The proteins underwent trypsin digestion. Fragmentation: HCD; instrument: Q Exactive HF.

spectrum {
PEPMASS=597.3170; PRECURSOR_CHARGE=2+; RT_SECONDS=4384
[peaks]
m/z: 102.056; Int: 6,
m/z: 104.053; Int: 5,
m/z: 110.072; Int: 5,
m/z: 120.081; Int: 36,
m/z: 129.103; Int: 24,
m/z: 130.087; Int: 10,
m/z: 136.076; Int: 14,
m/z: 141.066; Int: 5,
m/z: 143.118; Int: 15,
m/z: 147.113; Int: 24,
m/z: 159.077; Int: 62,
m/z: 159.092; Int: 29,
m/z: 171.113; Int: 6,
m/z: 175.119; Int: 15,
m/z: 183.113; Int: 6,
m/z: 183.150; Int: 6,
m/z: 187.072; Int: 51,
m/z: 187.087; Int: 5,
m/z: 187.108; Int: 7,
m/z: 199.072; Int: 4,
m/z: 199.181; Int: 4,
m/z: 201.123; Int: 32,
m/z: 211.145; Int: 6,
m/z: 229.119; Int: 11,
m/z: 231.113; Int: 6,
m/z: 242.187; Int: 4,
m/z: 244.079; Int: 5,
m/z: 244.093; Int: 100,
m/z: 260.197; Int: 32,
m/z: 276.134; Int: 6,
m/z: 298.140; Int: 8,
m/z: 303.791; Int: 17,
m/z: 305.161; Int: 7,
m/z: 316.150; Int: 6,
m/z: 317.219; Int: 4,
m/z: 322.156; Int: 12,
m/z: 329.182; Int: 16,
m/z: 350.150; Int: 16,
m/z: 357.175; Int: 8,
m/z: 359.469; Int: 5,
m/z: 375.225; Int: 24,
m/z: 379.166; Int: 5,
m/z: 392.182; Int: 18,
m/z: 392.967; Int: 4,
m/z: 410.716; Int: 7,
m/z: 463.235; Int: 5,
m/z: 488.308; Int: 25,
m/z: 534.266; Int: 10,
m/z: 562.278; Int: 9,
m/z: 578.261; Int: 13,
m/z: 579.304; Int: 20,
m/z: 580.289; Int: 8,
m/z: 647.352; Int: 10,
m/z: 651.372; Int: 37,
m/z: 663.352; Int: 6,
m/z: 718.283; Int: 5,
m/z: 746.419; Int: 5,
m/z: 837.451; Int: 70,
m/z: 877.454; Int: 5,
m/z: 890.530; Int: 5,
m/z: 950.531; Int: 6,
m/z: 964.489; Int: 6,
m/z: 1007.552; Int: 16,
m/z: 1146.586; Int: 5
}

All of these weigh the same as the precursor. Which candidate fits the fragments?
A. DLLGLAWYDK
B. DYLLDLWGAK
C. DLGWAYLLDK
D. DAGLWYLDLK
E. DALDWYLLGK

The answer is D.

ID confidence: very high, 99%
Peak identities: 129.103 (y1-18); 130.087 (y1-17); 136.076 (Y immonium); 143.118 (internal GL-28); 147.113 (y1); 159.077 (a2); 159.092 (W immonium); 171.113 (internal GL); 187.072 (b2); 201.123 (internal LD-28); 229.119 (internal LD); 242.187 (y2-18); 244.093 (b3); 260.197 (y2); 322.156 (internal WY-28); 329.182 (a4); 350.150 (internal WY); 357.175 (b4); 375.225 (y3); 392.182 (internal YLD); 410.716 (y6-17^2); 463.235 (internal LWY); 488.308 (y4); 578.261 (internal WYLD); 651.372 (y5); 837.451 (y6); 950.531 (y7); 1007.552 (y8)